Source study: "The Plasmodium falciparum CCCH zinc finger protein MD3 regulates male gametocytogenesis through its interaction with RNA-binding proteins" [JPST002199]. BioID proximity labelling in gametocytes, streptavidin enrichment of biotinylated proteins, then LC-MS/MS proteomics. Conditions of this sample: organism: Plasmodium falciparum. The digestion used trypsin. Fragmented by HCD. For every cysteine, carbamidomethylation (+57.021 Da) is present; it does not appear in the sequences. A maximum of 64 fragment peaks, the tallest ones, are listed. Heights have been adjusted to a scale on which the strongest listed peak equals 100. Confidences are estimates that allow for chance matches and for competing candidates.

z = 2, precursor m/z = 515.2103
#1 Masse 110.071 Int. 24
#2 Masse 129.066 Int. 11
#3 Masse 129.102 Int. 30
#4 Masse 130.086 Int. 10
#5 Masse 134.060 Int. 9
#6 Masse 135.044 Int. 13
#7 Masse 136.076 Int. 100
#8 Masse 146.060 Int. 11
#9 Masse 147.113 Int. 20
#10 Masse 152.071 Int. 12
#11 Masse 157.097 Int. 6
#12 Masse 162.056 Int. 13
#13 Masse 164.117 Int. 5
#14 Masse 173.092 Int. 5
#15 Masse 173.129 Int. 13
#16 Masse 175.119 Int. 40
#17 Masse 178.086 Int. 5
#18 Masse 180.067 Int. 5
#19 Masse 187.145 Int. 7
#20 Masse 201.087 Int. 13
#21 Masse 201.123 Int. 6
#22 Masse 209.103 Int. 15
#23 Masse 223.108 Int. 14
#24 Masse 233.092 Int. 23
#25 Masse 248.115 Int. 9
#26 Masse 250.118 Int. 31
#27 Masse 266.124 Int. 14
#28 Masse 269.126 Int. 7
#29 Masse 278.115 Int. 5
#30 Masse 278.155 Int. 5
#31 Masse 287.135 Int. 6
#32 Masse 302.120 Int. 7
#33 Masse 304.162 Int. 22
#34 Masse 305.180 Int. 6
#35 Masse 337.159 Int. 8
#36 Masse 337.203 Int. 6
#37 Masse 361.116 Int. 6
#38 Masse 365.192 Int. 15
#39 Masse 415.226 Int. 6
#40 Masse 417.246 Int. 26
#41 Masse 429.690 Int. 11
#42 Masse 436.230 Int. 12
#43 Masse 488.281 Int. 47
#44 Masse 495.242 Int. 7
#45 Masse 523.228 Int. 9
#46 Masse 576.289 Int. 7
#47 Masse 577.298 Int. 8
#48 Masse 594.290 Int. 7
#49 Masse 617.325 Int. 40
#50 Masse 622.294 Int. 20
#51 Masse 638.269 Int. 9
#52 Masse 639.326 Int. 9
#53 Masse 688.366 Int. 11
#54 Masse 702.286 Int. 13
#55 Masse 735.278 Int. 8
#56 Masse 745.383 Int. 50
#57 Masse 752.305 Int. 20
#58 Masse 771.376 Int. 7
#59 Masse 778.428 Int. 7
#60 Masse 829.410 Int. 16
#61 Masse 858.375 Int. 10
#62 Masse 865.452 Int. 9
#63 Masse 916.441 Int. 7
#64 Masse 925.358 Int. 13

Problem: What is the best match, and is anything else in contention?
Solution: NYNMDNMK
Probability: 95%

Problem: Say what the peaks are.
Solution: 147.113 [y1]; 278.155 [y2]; 638.269 [y5]; 752.305 [y6]; 278.115 [b2]; 129.102 [y1-H2O]; 130.086 [y1-NH3]; 735.278 [y6-NH3]; 250.118 [a2]; 136.076 [Y immonium]

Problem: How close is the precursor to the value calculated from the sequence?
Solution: Since the calculated m/z is 515.2101, the error works out to +0.5 ppm.